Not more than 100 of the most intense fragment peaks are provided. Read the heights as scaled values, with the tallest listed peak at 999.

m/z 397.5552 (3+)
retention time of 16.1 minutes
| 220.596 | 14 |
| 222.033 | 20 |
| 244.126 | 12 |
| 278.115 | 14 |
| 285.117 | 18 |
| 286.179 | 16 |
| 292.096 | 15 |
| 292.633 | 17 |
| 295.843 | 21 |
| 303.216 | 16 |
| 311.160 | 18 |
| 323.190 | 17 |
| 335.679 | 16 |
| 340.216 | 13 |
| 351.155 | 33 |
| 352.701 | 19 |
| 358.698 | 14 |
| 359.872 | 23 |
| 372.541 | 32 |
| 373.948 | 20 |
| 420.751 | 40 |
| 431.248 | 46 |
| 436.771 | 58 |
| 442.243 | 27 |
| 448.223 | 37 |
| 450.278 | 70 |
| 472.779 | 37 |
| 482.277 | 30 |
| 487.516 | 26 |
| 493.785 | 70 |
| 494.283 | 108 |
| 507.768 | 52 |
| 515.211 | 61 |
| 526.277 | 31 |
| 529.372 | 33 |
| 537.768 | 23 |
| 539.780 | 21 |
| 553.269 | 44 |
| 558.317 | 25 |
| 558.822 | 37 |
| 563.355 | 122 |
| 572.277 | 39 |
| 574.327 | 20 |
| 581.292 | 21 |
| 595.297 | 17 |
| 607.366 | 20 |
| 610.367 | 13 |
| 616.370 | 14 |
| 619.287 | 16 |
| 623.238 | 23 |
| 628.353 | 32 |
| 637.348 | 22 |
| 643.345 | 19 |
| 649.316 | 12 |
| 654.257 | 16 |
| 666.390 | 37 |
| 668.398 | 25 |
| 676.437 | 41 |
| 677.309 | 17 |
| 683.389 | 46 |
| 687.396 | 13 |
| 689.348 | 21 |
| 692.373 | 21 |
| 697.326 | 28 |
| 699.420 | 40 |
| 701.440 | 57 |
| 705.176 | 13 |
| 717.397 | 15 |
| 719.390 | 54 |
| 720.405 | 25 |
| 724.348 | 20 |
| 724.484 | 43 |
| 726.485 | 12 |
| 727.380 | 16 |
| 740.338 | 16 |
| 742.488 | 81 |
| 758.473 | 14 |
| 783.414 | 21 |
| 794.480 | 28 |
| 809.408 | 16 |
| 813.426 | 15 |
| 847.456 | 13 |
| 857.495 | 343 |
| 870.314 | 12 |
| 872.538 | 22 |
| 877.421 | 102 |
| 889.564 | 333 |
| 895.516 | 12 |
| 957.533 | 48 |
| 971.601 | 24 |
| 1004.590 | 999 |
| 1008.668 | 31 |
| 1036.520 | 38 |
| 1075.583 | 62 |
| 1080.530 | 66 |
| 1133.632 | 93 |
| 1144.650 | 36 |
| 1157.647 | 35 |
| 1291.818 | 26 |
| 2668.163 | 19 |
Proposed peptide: GEDGRILKRF
Match probability: 99%
Modifications: none | Theoretical neutral mass: 1189.6568 Da | Error: -10.9 ppm | Bonds covered: 6 of 9 | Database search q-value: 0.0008 | Protein match: Inositol-trisphosphate 3-kinase C (ITPKC, Q96DU7) | Position in protein: 424-433 | Protein's organism: Homo sapiens | Order not fixed by the main ion series: G4-R5, K8-F10
Fragment assignments: 450.278 = y3+; 563.355 = y4+; 676.437 = y5+; 889.564 = y7+; 1004.590 = y8+; 1133.632 = y9+; 515.211 = b5+; 872.538 = y7-NH3+; 436.771 = y7-NH3++; 494.283 = y8-NH3++; 558.317 = y9-H2O++; 724.348 = b7-NH3+; 442.243 = internal DGRI

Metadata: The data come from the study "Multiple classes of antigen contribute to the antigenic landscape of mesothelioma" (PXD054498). The analysed material came from Homo sapiens. Experimental condition: material: pleural effusion cells; clinical group: epithelioid malignant pleural mesothelioma; extract: HLA class I peptides (W6/32 immunoprecipitation). Digestion: none; peptides measured without protease treatment. Recorded on Bruker Daltonics timsTOF series.